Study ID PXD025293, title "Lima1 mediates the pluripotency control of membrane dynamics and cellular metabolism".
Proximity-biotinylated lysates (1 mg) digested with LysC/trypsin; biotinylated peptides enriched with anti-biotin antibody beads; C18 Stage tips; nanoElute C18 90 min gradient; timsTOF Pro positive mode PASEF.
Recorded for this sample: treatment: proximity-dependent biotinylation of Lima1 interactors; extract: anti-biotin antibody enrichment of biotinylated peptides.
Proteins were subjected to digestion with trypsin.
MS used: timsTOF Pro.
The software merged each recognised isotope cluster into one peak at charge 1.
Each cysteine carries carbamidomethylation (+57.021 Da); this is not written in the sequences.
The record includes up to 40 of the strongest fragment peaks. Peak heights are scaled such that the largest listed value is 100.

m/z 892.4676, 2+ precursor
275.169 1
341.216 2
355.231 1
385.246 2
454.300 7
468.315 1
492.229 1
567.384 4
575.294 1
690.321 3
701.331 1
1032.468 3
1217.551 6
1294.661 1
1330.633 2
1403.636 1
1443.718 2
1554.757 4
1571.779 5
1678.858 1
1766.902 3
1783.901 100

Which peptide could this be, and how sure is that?
IVQLLGQNEVDYHQK 99%

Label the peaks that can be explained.
454.300  b4
1217.551  y10
1571.779  y13
567.384  b5
1554.757  y13-NH3
690.321  y5
1032.468  y8
341.216  b3
1443.718  y12
1330.633  y11
355.231  internal QLL
275.169  y2
575.294  y4

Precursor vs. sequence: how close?
Compared with the calculated m/z (892.4705), the error amounts to -3.2 ppm.

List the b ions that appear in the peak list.
b3, b4 and b5.